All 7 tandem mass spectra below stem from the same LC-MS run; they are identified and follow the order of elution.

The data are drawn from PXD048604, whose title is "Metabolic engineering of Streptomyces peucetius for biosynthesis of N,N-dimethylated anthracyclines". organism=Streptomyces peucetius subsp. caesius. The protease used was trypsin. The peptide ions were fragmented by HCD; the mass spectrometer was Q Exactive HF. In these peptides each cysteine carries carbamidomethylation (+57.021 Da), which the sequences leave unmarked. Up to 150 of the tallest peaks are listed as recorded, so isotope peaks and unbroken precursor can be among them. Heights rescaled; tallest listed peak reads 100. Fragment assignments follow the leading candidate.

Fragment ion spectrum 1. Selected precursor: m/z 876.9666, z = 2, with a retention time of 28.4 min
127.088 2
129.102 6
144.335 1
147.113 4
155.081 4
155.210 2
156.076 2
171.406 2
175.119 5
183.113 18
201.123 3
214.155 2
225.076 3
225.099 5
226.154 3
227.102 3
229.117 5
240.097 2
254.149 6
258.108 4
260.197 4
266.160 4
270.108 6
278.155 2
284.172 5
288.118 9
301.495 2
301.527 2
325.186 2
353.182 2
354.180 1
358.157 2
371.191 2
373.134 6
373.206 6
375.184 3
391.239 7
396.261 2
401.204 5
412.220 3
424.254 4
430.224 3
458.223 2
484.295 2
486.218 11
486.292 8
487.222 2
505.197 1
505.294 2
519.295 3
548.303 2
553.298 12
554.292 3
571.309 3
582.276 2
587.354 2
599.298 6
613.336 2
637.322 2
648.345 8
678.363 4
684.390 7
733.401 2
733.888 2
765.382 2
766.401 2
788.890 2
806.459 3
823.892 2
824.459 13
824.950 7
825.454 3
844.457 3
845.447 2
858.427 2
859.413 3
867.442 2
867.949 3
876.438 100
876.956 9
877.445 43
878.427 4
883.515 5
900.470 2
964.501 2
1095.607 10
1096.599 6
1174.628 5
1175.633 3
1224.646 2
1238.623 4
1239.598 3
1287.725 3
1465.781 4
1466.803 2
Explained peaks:
m/z 147.11: y1 +K
m/z 284.17: y2 +H
m/z 678.36: y6
m/z 806.46: y7 +K
m/z 1238.62: y11
m/z 288.12: b3 +ATD
m/z 401.20: b4 +I
m/z 571.31: b6 +LG
m/z 129.10: y1-18
m/z 266.16: y2-18
m/z 1174.63: y11-64
m/z 155.08: b2-18
m/z 270.11: b3-18
m/z 553.30: b6-18
m/z 373.21: a4
m/z 844.46: prec-64(2+)
m/z 867.44: prec-18(2+)
m/z 867.95: prec-17(2+)
m/z 1175.63: y11-64 isotope
Possible sequences: {"ATDILGM[Oxidation]DIKGHTVHK with an M+1 precursor": "confident, 99%"}
Modified residues: oxidation on M7
Molecular formula: C75H126N22O24S
Matched intensity: 18%
Protein's organism: Streptomyces peucetius
Residues whose order the peaks leave open: A1-D3, M7-I9, G11-V14

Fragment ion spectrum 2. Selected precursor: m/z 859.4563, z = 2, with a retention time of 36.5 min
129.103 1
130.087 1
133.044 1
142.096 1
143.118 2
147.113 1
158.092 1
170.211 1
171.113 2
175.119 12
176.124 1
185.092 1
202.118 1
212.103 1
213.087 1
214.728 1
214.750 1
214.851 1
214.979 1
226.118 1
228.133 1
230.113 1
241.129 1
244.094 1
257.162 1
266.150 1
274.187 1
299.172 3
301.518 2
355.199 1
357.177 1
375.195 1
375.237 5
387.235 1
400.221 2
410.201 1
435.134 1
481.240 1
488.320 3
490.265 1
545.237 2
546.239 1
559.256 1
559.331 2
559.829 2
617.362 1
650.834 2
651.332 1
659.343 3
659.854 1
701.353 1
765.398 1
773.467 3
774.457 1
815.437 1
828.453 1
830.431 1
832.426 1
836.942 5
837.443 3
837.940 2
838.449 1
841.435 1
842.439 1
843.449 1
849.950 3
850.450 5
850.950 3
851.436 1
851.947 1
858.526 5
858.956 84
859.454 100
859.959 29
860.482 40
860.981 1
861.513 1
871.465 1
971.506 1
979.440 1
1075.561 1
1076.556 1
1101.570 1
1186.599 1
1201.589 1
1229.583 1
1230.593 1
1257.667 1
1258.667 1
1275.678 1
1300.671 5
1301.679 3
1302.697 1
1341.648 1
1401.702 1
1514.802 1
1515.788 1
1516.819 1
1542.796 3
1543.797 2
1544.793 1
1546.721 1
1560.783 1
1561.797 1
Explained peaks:
m/z 175.12: y1 +R
m/z 274.19: y2 +V
m/z 488.32: y4 +TL
m/z 617.36: y5 +E
m/z 773.47: y6 +R
m/z 171.11: b2 +AV
m/z 299.17: b3 +Q
m/z 400.22: b4 +T
m/z 1229.58: b11
m/z 1542.80: b14 +TLV
m/z 158.09: y1-17
m/z 257.16: y2-17
m/z 871.47: y7-17
m/z 1075.56: y9-17
m/z 1300.67: y11-17
m/z 650.83: y11-17(2+)
m/z 765.40: y13-17(2+)
m/z 143.12: a2
m/z 1514.80: a14
m/z 849.95: prec-18(2+)
m/z 850.45: prec-17(2+)
m/z 858.96: prec(2+)
m/z 202.12: internal QT-28
m/z 212.10: internal QT-18
m/z 226.12: internal PQ
m/z 228.13: internal VQ
m/z 230.11: internal QT
m/z 545.24: internal PQGFD
m/z 176.12: y1 isotope
m/z 546.24: internal PQGFD isotope
m/z 651.33: y11-17(2+) isotope
m/z 850.95: prec-17(2+) isotope
m/z 859.45: prec(2+) isotope
m/z 859.96: prec(2+) 2nd isotope
m/z 1076.56: y9-17 isotope
m/z 1230.59: b11 isotope
m/z 1301.68: y11-17 isotope
m/z 1543.80: b14 isotope
m/z 1544.79: b14 2nd isotope
Possible sequences: {"AVQTPQGFDRETLVR with an M+1 precursor": "confident, 99%"}
Modified residues: none
Molecular formula: C74H121N23O24
Matched intensity: 72%
Protein's organism: Streptomyces peucetius
Residues whose order the peaks leave open: A1-V2, P5-D9, T12-L13

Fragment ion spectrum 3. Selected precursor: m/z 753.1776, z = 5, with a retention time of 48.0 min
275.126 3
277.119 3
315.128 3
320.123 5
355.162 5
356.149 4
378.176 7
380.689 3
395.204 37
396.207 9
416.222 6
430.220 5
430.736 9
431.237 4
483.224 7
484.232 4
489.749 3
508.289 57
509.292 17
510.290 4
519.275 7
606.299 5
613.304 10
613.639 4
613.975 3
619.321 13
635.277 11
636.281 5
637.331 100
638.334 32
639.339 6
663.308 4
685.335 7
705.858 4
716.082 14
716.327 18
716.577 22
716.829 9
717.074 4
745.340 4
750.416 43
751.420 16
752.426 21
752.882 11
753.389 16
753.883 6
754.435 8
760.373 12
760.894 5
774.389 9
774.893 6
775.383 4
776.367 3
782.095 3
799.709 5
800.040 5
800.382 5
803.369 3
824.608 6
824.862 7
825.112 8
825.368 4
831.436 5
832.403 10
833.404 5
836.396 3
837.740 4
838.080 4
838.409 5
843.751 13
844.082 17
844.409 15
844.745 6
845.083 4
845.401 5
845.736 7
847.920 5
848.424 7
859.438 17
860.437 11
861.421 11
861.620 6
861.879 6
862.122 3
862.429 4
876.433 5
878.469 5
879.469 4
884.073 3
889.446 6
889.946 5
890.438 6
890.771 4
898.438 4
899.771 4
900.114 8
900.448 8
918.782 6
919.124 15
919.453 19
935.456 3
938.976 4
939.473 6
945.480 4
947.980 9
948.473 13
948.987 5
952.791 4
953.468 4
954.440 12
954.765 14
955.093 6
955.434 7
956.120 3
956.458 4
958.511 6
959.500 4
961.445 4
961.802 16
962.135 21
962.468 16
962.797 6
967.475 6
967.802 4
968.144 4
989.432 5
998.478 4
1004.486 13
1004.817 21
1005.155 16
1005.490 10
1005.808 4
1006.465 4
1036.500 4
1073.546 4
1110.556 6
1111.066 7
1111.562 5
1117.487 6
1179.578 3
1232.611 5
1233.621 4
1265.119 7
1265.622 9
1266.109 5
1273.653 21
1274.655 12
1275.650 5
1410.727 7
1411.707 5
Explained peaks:
m/z 395.20: y3 +YGR
m/z 508.29: y4 +L
m/z 637.33: y5 +E
m/z 750.42: y6 +I
m/z 878.47: y7 +Q
m/z 1232.61: y11
m/z 606.30: b5
m/z 760.37: b7 +PG
m/z 380.69: b7(2+)
m/z 859.44: b8 +V
m/z 430.22: b8(2+)
m/z 958.51: b9 +V
m/z 1273.65: b12 +LSD
m/z 1410.73: b13 +H
m/z 705.86: b13(2+)
m/z 774.39: b14(2+) +H
m/z 847.92: b15(2+) +F
m/z 898.44: b16(2+) +T
m/z 947.98: b17(2+) +V
m/z 1110.56: b20(2+) +PLD
m/z 1265.12: b23(2+) +HGD
m/z 843.75: b23(3+)
m/z 899.77: b25(3+) +PA
m/z 918.78: b26(3+) +G
m/z 961.80: b27(3+) +E
m/z 1004.49: b28(3+) +Q
m/z 378.18: y3-17
m/z 619.32: y5-18
m/z 430.74: y7-18(2+)
m/z 876.43: y16-18(2+)
m/z 685.34: b6-18
m/z 889.45: b16-18(2+)
m/z 938.98: b17-18(2+)
m/z 939.47: b17-17(2+)
m/z 275.13: internal HH
m/z 315.13: internal GEQ
m/z 355.16: internal PAGE
m/z 635.28: internal PLDHGD
m/z 396.21: y3 isotope
m/z 431.24: y7-18(2+) isotope
m/z 509.29: y4 isotope
m/z 510.29: y4 2nd isotope
m/z 636.28: internal PLDHGD isotope
m/z 638.33: y5 isotope
m/z 639.34: y5 2nd isotope
m/z 751.42: y6 isotope
m/z 774.89: b14(2+) isotope
m/z 844.08: b23(3+) isotope
m/z 844.41: b23(3+) 2nd isotope
m/z 844.75: b23(3+) 3rd isotope
m/z 848.42: b15(2+) isotope
m/z 860.44: b8 isotope
m/z 879.47: y7 isotope
m/z 889.95: b16-18(2+) isotope
m/z 919.12: b26(3+) isotope
m/z 919.45: b26(3+) 2nd isotope
m/z 948.47: b17(2+) isotope
m/z 962.14: b27(3+) isotope
m/z 962.47: b27(3+) 2nd isotope
m/z 962.80: b27(3+) 3rd isotope
m/z 1004.82: b28(3+) isotope
m/z 1005.16: b28(3+) 2nd isotope
m/z 1005.49: b28(3+) 3rd isotope
m/z 1111.07: b20(2+) isotope
m/z 1111.56: b20(2+) 2nd isotope
m/z 1233.62: y11 isotope
m/z 1265.62: b23(2+) isotope
m/z 1274.66: b12 isotope
m/z 1275.65: b12 2nd isotope
Possible sequences: {"ASYRQPGVVLSDHHFTVPLDHGDPAGEQIELYGR with an M+1 precursor": "confident, 99%"}
Modified residues: none
Molecular formula: C167H250N48O52
Matched intensity: 63%
Residues whose order the peaks leave open: A1-Q5, P6-G7, L10-D12, P18-D20, H21-D23, P24-A25, Y32-R34

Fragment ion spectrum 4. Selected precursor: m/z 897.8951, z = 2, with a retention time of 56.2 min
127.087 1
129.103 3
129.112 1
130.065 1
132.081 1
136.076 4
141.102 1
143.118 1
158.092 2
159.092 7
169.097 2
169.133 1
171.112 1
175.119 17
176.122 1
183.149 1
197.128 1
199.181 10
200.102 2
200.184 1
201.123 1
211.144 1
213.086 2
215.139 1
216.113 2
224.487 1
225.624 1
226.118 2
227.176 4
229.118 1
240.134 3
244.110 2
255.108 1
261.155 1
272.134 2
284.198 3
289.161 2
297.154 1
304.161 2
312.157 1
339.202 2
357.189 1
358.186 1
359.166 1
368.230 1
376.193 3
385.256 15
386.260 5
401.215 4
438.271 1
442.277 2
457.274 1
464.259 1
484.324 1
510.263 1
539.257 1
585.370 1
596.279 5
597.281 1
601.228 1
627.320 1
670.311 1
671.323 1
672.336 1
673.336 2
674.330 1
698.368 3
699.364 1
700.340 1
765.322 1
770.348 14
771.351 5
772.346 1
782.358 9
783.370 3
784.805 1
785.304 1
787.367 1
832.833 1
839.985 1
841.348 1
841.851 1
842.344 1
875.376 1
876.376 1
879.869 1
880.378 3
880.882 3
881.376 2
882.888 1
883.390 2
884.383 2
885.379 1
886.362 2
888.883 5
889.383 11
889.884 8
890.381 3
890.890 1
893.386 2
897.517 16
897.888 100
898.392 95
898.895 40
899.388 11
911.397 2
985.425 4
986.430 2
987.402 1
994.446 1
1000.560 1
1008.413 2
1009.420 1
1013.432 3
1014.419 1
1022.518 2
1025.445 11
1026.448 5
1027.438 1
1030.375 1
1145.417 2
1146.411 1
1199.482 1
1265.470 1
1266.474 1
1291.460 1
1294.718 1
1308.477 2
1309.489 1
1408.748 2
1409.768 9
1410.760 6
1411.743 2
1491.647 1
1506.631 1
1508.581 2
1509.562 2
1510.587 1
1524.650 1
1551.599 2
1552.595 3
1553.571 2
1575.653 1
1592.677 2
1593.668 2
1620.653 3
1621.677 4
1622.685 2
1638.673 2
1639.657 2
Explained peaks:
m/z 175.12: y1 +R
m/z 289.16: y2 +N
m/z 376.19: y3 +S
m/z 539.26: y4 +Y
m/z 596.28: y5 +G
m/z 782.36: y6 +W
m/z 911.40: y7 +E
m/z 1025.45: y8 +N
m/z 784.81: y12(2+)
m/z 841.35: y13(2+) +L
m/z 227.18: b2 +IL
m/z 284.20: b3 +G
m/z 770.35: b6 +WYD[Cation:Na]
m/z 884.38: b7 +N
m/z 1013.43: b8 +E
m/z 1506.63: b12
m/z 1620.65: b13 +N
m/z 158.09: y1-17
m/z 272.13: y2-17
m/z 358.19: y3-18
m/z 359.17: y3-17
m/z 765.32: y6-17
m/z 893.39: y7-18
m/z 1008.41: y8-17
m/z 1145.42: y9-17
m/z 1308.48: y10-17
m/z 1551.60: y12-17
m/z 832.83: y13-17(2+)
m/z 199.18: a2
m/z 1592.68: a13
m/z 888.88: prec-18(2+)
m/z 889.38: prec-17(2+)
m/z 143.12: internal LG-28
m/z 171.11: internal LG
m/z 216.11: internal GW-28
m/z 244.11: internal GW
m/z 357.19: internal LGW
m/z 129.11: R immonium
m/z 136.08: Y immonium
m/z 159.09: W immonium
m/z 176.12: y1 isotope
m/z 200.18: a2 isotope
m/z 597.28: y5 isotope
m/z 771.35: b6 isotope
m/z 785.30: y12(2+) isotope
m/z 841.85: y13(2+) isotope
m/z 885.38: b7 isotope
m/z 889.88: prec-17(2+) isotope
m/z 890.38: prec-17(2+) 2nd isotope
m/z 890.89: prec-17(2+) 3rd isotope
m/z 1009.42: y8-17 isotope
m/z 1026.45: y8 isotope
m/z 1146.41: y9-17 isotope
m/z 1309.49: y10-17 isotope
m/z 1552.60: y12-17 isotope
m/z 1593.67: a13 isotope
Possible sequences: {"ILGWYDNEWGYSNR + a sodium ion in place of a proton (+21.982 Da) (site open)": "fairly confident, 90%"}
Protein's organism: Streptomyces peucetius

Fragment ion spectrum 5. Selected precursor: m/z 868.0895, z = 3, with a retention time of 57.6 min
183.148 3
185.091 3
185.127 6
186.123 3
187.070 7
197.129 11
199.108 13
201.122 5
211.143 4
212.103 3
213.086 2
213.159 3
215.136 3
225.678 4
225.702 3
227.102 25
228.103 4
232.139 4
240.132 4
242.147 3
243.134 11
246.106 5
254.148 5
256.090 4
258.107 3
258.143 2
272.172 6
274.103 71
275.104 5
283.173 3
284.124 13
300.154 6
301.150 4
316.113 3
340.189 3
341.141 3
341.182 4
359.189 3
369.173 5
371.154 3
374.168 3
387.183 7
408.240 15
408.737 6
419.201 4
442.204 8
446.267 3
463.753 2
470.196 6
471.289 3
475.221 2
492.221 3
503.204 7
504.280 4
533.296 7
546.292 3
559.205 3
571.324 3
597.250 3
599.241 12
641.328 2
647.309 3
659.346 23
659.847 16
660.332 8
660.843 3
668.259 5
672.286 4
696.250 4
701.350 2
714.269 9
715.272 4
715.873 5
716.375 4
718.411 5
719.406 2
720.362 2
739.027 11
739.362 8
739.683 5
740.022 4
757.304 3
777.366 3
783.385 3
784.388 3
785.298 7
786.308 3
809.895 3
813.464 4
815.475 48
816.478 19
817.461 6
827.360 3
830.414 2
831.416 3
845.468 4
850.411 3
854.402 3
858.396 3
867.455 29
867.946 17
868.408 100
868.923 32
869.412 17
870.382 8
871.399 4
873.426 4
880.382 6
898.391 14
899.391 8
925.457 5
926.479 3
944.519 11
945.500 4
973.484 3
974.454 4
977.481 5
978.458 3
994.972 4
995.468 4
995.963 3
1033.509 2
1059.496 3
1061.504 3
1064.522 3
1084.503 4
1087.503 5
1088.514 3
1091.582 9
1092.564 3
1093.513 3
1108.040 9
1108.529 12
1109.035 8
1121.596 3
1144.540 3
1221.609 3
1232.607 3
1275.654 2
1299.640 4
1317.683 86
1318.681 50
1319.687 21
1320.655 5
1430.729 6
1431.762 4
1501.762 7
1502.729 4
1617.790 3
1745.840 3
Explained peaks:
m/z 446.27: y4
m/z 533.30: y5 +S
m/z 718.41: y7 +GK
m/z 815.48: y8 +P
m/z 408.24: y8(2+)
m/z 944.52: y9 +E
m/z 1091.58: y10 +F
m/z 546.29: y10(2+)
m/z 1317.68: y12 +PE
m/z 659.35: y12(2+)
m/z 1430.73: y13 +L
m/z 715.87: y13(2+)
m/z 1501.76: y14 +A
m/z 1745.84: y16 +ED
m/z 873.43: y16(2+)
m/z 994.97: y18(2+) +GW
m/z 1059.50: y19(2+) +E
m/z 1108.04: y20(2+) +P
m/z 274.10: b3 +SGE
m/z 387.18: b4 +L
m/z 463.75: y9-18(2+)
m/z 1299.64: y12-18
m/z 256.09: b3-18
m/z 369.17: b4-18
m/z 246.11: a3
m/z 359.19: a4
m/z 183.15: internal LP-28
m/z 185.13: internal AL
m/z 186.12: internal GK
m/z 187.07: internal GE
m/z 211.14: internal LP
m/z 215.14: internal EL-28
m/z 227.10: internal PE
m/z 240.13: internal SVA-18
m/z 243.13: internal EL
m/z 258.14: internal SVA
m/z 283.17: internal PGK
m/z 284.12: internal PEG
m/z 300.15: internal GEL
m/z 316.11: internal EDA
m/z 374.17: internal PEF
m/z 470.20: internal PEGW
m/z 599.24: internal PEGWE
m/z 714.27: internal PEGWED
m/z 228.10: internal PE isotope
m/z 659.85: y12(2+) isotope
m/z 715.27: internal PEGWED isotope
m/z 716.38: y13(2+) isotope
m/z 816.48: y8 isotope
m/z 995.47: y18(2+) isotope
m/z 995.96: y18(2+) 2nd isotope
m/z 1318.68: y12 isotope
m/z 1319.69: y12 2nd isotope
Possible sequences: {"SGELPEGWEDALPEFEPGKSVATR with an M+1 precursor": "confident, 99%"}
Modified residues: none
Molecular formula: C115H173N29O40
Matched intensity: 51%
Residues whose order the peaks leave open: S1-E3, G7-W8, E9-D10, P13-E14, G18-K19, V21-R24

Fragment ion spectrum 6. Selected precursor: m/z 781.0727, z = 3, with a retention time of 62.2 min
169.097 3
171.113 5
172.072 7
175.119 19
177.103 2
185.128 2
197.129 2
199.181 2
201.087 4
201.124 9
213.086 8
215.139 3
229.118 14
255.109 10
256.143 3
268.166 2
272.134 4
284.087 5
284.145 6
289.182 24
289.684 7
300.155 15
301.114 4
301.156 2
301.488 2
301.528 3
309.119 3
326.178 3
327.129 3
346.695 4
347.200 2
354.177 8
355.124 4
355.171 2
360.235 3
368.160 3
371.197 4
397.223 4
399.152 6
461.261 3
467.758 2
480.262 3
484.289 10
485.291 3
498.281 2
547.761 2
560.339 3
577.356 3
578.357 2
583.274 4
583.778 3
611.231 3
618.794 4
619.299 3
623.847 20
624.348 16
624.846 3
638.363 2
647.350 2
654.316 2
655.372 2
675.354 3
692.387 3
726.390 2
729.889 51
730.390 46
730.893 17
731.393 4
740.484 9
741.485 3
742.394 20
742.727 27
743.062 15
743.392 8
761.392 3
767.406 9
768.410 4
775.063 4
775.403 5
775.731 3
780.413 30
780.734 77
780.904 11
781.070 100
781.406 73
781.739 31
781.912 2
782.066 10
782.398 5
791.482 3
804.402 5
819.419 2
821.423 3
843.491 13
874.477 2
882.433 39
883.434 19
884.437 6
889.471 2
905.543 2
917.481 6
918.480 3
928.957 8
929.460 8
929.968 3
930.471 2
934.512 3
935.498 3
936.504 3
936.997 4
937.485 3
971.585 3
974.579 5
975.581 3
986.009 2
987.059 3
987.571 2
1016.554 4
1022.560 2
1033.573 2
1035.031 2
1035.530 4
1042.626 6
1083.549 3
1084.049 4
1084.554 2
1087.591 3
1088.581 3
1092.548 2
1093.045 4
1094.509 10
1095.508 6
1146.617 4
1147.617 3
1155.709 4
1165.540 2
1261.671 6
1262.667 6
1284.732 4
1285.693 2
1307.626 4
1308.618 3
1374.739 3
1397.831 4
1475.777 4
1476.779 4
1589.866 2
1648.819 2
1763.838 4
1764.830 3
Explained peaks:
m/z 175.12: y1 +R
m/z 577.36: y4 +VFR
m/z 289.18: y4(2+)
m/z 692.39: y5 +D
m/z 346.70: y5(2+)
m/z 821.42: y6 +E
m/z 934.51: y7 +L
m/z 467.76: y7(2+)
m/z 1033.57: y8 +V
m/z 623.85: y11(2+) +AAA
m/z 729.89: y13(2+) +PD
m/z 928.96: y17(2+)
m/z 1035.03: y19(2+) +VL
m/z 742.39: y20(3+) +R
m/z 272.13: b2 +DR
m/z 371.20: b3 +V
m/z 484.29: b4 +L
m/z 638.36: b6 +PG
m/z 767.41: b7 +E
m/z 882.43: b8 +D
m/z 1094.51: b10 +PD
m/z 547.76: b10(2+)
m/z 1165.54: b11 +A
m/z 583.27: b11(2+)
m/z 618.79: b12(2+) +A
m/z 1307.63: b13 +A
m/z 654.32: b13(2+)
m/z 1648.82: b16 +VLE
m/z 1763.84: b17 +D
m/z 1083.55: b20(2+) +VFR
m/z 461.26: y3-17
m/z 560.34: y4-17
m/z 675.35: y5-17
m/z 804.40: y6-17
m/z 917.48: y7-17
m/z 1016.55: y8-17
m/z 1087.59: y9-17
m/z 255.11: b2-17
m/z 354.18: b3-17
m/z 177.10: b3-18(2+)
m/z 775.06: prec-17(3+)
m/z 780.73: prec(3+)
m/z 171.11: internal AV
m/z 213.09: internal DP
m/z 268.17: internal LPG
m/z 399.15: internal PGED
m/z 611.23: internal PGEDPD
m/z 289.68: y4(2+) isotope
m/z 347.20: y5(2+) isotope
m/z 485.29: b4 isotope
m/z 578.36: y4 isotope
m/z 583.78: b11(2+) isotope
m/z 619.30: b12(2+) isotope
m/z 624.35: y11(2+) isotope
m/z 624.85: y11(2+) 2nd isotope
m/z 730.39: y13(2+) isotope
m/z 730.89: y13(2+) 2nd isotope
m/z 731.39: y13(2+) 3rd isotope
m/z 742.73: y20(3+) isotope
m/z 743.06: y20(3+) 2nd isotope
m/z 743.39: y20(3+) 3rd isotope
m/z 768.41: b7 isotope
m/z 775.40: prec-17(3+) isotope
m/z 775.73: prec-17(3+) 2nd isotope
m/z 781.07: prec(3+) isotope
m/z 781.41: prec(3+) 2nd isotope
m/z 781.74: prec(3+) 3rd isotope
m/z 883.43: b8 isotope
m/z 884.44: b8 2nd isotope
m/z 918.48: y7-17 isotope
m/z 929.46: y17(2+) isotope
m/z 929.97: y17(2+) 2nd isotope
m/z 930.47: y17(2+) 3rd isotope
m/z 1035.53: y19(2+) isotope
m/z 1084.05: b20(2+) isotope
m/z 1084.55: b20(2+) 2nd isotope
m/z 1095.51: b10 isotope
m/z 1308.62: b13 isotope
m/z 1764.83: b17 isotope
Possible sequences: {"DRVLPGEDPDAAAVLEDVFRR with an M+1 precursor": "confident, 99%"}
Modified residues: none
Molecular formula: C101H162N30O34
Matched intensity: 73%
Residues whose order the peaks leave open: P5-G6, P9-D10, V18-R20

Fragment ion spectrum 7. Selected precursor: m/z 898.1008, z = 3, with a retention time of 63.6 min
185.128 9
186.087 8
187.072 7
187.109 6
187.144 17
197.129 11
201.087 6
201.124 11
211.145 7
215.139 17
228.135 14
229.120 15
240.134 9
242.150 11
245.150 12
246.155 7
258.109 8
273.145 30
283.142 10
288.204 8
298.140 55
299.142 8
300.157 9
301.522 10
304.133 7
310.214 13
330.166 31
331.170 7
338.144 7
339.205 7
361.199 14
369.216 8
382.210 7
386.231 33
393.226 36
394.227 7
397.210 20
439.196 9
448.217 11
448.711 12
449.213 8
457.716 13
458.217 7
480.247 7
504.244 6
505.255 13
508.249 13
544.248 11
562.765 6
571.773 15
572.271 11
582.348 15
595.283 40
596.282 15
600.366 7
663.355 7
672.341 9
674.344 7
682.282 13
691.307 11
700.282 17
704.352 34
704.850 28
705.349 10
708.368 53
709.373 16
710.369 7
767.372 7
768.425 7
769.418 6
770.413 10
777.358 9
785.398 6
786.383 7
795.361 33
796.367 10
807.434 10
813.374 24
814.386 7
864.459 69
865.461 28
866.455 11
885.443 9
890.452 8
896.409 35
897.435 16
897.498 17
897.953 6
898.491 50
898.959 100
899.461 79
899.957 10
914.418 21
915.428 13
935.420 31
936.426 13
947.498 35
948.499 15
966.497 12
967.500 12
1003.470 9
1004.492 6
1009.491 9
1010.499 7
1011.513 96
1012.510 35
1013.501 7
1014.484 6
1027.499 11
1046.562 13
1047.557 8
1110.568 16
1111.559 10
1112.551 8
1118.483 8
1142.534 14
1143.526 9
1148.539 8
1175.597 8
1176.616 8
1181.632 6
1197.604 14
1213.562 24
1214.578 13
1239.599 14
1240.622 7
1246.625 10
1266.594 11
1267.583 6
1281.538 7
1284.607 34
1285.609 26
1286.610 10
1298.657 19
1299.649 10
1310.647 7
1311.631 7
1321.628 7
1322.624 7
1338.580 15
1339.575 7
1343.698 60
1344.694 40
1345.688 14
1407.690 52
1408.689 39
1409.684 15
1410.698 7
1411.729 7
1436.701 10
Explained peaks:
m/z 393.23: y3 +FAR
m/z 508.25: y4 +D
m/z 595.28: y5 +S
m/z 298.14: y5(2+)
m/z 708.37: y6 +I
m/z 807.43: y7 +V
m/z 864.46: y8 +G
m/z 1011.51: y9 +M[Oxidation]
m/z 1110.57: y10 +V
m/z 1239.60: y11 +E
m/z 1310.65: y12 +A
m/z 1407.69: y13 +P
m/z 704.35: y13(2+)
m/z 201.09: b2 +AE
m/z 338.14: b3 +H
m/z 439.20: b4 +T
m/z 700.28: b7 +SSS
m/z 813.37: b8 +I
m/z 914.42: b9 +T
m/z 457.72: b9(2+)
m/z 1027.50: b10 +I
m/z 1142.53: b11 +D
m/z 571.77: b11(2+)
m/z 1213.56: b12 +A
m/z 1284.61: b13 +A
m/z 947.50: y9-64
m/z 1046.56: y10-64
m/z 1343.70: y13-64
m/z 682.28: b7-18
m/z 795.36: b8-18
m/z 896.41: b9-18
m/z 448.71: b9-18(2+)
m/z 1009.49: b10-18
m/z 505.26: b10-18(2+)
m/z 562.77: b11-18(2+)
m/z 1266.59: b13-18
m/z 187.07: internal DA
m/z 187.14: internal IT-28
m/z 197.13: internal IT-18
m/z 201.12: internal SI
m/z 215.14: internal IT
m/z 229.12: internal ID
m/z 240.13: internal AAP
m/z 258.11: internal DAA
m/z 300.16: internal IDA
m/z 304.13: internal VM[Oxidation]G
m/z 330.17: internal TID
m/z 397.21: internal PAEV
m/z 544.25: internal PAEVM[Oxidation]
m/z 331.17: internal TID isotope
m/z 394.23: y3 isotope
m/z 449.21: b9-18(2+) isotope
m/z 458.22: b9(2+) isotope
m/z 572.27: b11(2+) isotope
m/z 596.28: y5 isotope
m/z 704.85: y13(2+) isotope
m/z 705.35: y13(2+) 2nd isotope
m/z 709.37: y6 isotope
m/z 796.37: b8-18 isotope
m/z 865.46: y8 isotope
m/z 915.43: b9 isotope
m/z 948.50: y9-64 isotope
m/z 1010.50: b10-18 isotope
m/z 1012.51: y9 isotope
m/z 1047.56: y10-64 isotope
m/z 1285.61: b13 isotope
m/z 1286.61: b13 2nd isotope
m/z 1344.69: y13-64 isotope
m/z 1345.69: y13-64 2nd isotope
m/z 1408.69: y13 isotope
m/z 1409.68: y13 2nd isotope
m/z 1410.70: y13 3rd isotope
Possible sequences: {"AEHTSSSITIDAAPAEVM[Oxidation]GVISDFAR with an M+1 precursor": "fairly confident, 90%"}
Modified residues: oxidation on M18
Molecular formula: C114H183N31O42S
Matched intensity: 60%
Protein's organism: Streptomyces peucetius
Residues whose order the peaks leave open: A1-E2, F24-R26